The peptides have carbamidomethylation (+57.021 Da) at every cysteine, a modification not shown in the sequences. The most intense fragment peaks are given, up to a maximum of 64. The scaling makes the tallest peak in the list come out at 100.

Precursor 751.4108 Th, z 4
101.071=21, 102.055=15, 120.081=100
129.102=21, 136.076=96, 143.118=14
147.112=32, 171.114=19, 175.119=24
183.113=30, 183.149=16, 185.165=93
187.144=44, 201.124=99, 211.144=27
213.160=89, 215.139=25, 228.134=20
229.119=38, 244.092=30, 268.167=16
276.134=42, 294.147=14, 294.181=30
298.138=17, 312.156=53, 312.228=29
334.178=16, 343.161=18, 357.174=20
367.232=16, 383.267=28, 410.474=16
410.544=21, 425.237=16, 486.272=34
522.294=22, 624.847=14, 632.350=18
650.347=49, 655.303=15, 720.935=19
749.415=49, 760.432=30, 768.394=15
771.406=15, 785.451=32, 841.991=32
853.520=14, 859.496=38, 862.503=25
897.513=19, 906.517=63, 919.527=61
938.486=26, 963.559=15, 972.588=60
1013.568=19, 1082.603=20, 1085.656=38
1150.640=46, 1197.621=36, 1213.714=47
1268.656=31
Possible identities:
1) VIVAINKDPEAPIFQVADYGLVQDLFK, 0.99
Modified residues: none
Error: -0.8 ppm
Intensity explained: 64%
Protein: Electron transfer flavoprotein alpha/beta-subunit N-terminal domain-containing protein (DPMN_110418, A0A9D4KCJ6)
Protein positions: 696-722
Precursor neutral mass: 3001.614 Da
Peak assignments: immonium F = 120.081, DL-CO internal = 201.124, immonium Y = 136.076, a2 = 185.165, b2 = 213.160, y8 = 919.527, y5 = 650.347, y6 = 749.415, b11 = 1150.640, FQ internal = 276.134, DL internal = 229.119, b16-NH3^2 = 859.496, y10 = 1197.621, PIFQ internal = 486.272, y1 = 147.112, y11 = 1268.656, y2 = 294.181, QD internal = 244.092, b3 = 312.228, b4 = 383.267, PI internal = 211.144, y7 = 862.503, y4 = 522.294, y1-H2O = 129.102, immonium Q = 101.071, IN internal = 228.134, y9 = 1082.603, VA internal = 171.114, VQD internal = 343.161, y5-H2O = 632.350, PEA internal = 298.138, PI-CO internal = 183.149, YGL internal = 334.178, immonium E = 102.055, VA-CO internal = 143.118, b8 = 853.520

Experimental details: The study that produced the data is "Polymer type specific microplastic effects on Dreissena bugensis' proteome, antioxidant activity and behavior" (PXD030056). This one is from Dreissena rostriformis bugensis. Sample conditions: material: digestive gland. Peptides were produced with trypsin as the protease. Data acquired on Q Exactive HF-X.